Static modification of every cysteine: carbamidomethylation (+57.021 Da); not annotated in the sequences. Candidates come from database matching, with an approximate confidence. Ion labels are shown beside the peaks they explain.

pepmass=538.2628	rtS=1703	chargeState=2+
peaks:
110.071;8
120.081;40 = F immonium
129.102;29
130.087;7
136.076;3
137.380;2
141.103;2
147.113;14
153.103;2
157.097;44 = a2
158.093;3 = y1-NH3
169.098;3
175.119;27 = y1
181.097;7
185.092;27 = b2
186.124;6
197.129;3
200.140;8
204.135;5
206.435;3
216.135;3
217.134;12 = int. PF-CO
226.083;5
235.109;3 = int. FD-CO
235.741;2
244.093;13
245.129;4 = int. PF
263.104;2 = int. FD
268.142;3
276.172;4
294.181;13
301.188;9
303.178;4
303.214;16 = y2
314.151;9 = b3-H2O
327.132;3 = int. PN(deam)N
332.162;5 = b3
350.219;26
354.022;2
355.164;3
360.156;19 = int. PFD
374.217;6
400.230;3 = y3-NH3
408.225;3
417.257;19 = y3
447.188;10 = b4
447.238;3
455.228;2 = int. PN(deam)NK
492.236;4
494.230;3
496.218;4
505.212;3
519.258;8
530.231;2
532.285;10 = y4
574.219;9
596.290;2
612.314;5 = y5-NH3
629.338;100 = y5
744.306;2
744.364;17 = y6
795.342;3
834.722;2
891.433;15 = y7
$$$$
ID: SPFDPN(deam)NKR - highly likely
PTMs: deamidation on N6; Theoretical neutral mass: 1074.5094 Da; Cleavages seen: 7 of 8; Observed mass: 1074.511 Da

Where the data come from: The specimen is from Homo sapiens. Experimental condition: clinical group: histologically normal; time: adult; material: liver; extract: basic reversed-phase peptide fractionation; method: basic reversed-phase fractionation, LTQ Orbitrap Elite; fraction: 17. Proteins were cut into peptides with trypsin. Note that fragmentation was by HCD.